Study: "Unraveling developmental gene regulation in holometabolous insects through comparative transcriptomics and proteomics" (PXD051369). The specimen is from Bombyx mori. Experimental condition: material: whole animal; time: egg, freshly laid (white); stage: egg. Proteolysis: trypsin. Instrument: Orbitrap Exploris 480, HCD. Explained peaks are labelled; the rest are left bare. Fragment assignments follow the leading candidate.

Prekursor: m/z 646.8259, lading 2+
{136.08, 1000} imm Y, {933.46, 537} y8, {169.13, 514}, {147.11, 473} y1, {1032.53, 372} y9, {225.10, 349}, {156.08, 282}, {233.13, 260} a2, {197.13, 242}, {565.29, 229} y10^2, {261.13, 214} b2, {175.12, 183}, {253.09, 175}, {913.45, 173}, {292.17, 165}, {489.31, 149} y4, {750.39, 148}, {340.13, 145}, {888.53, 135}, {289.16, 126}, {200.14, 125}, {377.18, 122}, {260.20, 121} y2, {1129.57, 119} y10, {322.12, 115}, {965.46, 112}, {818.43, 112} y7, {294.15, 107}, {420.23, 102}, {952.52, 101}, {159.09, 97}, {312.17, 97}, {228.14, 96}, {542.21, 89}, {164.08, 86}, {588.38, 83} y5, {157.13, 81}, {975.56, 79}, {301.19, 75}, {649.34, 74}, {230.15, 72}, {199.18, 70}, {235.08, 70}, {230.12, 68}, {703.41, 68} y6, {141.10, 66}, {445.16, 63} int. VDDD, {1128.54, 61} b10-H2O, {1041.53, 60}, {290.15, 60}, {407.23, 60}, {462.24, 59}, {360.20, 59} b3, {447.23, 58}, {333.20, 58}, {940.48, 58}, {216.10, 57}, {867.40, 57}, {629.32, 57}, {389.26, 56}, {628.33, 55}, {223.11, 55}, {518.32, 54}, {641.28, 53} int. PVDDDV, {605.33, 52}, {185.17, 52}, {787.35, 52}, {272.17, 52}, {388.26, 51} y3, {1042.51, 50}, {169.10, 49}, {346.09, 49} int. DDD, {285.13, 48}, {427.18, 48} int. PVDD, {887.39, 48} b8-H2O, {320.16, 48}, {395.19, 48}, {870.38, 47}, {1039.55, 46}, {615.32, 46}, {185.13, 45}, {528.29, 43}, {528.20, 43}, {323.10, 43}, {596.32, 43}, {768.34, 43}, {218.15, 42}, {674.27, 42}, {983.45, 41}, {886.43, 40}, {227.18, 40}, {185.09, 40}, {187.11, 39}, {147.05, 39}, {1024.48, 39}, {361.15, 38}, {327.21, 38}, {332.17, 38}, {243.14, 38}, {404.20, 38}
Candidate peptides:
#1 YPVDDDVTQIK [firm]
Modifications: none
Monoisotopic mass: 1291.6296 Da
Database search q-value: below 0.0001
From protein: Nucleoporin Nup43 (A0A8R1WGT8)
Organism: Bombyx mori